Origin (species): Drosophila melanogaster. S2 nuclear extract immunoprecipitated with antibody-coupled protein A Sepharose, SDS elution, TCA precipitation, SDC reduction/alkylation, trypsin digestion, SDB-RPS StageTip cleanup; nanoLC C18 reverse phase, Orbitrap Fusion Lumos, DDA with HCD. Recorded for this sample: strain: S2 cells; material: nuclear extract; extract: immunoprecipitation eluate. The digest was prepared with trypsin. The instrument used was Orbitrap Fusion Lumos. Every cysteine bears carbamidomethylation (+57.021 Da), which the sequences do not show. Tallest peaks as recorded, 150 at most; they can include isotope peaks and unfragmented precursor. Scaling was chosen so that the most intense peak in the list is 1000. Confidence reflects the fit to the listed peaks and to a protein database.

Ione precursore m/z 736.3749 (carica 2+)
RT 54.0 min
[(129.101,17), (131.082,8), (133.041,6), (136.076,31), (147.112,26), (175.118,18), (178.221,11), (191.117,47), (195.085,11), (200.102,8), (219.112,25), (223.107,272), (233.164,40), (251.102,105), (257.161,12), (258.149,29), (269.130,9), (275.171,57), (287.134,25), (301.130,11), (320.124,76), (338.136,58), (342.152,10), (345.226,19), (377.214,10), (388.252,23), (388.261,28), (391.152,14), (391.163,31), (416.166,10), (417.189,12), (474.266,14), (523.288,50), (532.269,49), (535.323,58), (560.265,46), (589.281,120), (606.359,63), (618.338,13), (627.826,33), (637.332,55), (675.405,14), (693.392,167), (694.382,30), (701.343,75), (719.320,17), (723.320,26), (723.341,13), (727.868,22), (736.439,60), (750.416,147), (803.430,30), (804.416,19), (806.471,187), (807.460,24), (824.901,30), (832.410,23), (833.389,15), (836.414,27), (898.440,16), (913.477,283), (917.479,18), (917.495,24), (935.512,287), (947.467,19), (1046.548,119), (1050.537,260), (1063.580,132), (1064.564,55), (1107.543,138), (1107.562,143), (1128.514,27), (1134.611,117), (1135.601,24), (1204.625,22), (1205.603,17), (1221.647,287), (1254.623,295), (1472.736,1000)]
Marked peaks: 147.112 [y1 +K], 275.171 [y2 +Q], 388.252 [y3 +I], 535.323 [y4 +F], 606.359 [y5 +A], 693.392 [y6 +S], 806.471 [y7 +L], 935.512 [y8 +E], 1063.580 [y9 +Q], 1134.611 [y10 +A], 1221.647 [y11 +S], 251.102 [b2 +SY], 338.136 [b3 +S], 129.101 [y1-H2O], 257.161 [y2-H2O], 917.495 [y8-H2O], 1046.548 [y9-NH3], 523.288 [y9-H2O++], 1204.625 [y11-NH3], 320.124 [b3-H2O], 391.163 [b4-H2O], 223.107 [a2], 727.868 [p-NH3++], 287.134 [internal-SAQ], 136.076 [Imm-Y]
ID: SYSAQELSAFIQK
How sure: 0.99
Elemental formula: C66H102N16O22; Mass error: -0.1 ppm; Matched intensity: 39%; From protein: Molybdopterin synthase catalytic subunit (Mocs2B, Q9VBX2); Observed mass: 1470.735 Da; Order not shown by the fragments: S1-Y2